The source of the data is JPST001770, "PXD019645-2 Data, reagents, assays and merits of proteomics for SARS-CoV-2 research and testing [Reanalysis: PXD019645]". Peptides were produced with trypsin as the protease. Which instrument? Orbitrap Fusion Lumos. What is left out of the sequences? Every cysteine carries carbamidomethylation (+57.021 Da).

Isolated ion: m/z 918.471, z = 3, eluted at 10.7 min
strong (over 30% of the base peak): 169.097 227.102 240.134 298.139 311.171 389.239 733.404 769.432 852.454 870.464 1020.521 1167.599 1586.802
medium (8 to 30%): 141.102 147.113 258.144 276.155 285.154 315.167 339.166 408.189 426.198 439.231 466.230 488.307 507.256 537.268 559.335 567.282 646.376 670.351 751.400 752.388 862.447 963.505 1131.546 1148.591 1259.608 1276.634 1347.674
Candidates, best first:
1. QGVASVQVTPEAPAAAQQGTESSAVLEK - 0.99
Elemental formula: C116H193N33O44
Theoretical neutral mass: 2752.3879 Da
Share of listed intensity explained: 89%
Bond coverage: 15 of 27
Precursor neutral mass: 2752.391 Da
Interpreted peaks: 141.102 is internal AP-CO; 147.113 is y1; 169.097 is internal AP; 227.102 is internal PE; 240.134 is internal APA; 258.144 is y2-H2O; 276.155 is y2; 285.154 is b3; 298.139 is internal PEA; 311.171 is internal APAA; 315.167 is internal SVQ; 339.166 is b4-NH3; 389.239 is y3; 426.198 is b5-NH3; 439.231 is internal PAAAQ; 466.230 is internal PEAPA; 488.307 is y4; 537.268 is internal PEAPAA; 646.376 is y6; 670.351 is b7; 733.404 is y7; 751.400 is b8-H2O; 752.388 is b8-NH3; 852.454 is b9-H2O; 862.447 is y8; 870.464 is b9; 963.505 is y9; 1020.521 is y10; 1131.546 is y11-NH3; 1167.599 is b12; 1259.608 is y12-NH3; 1276.634 is y12; 1347.674 is y13; 1586.802 is y16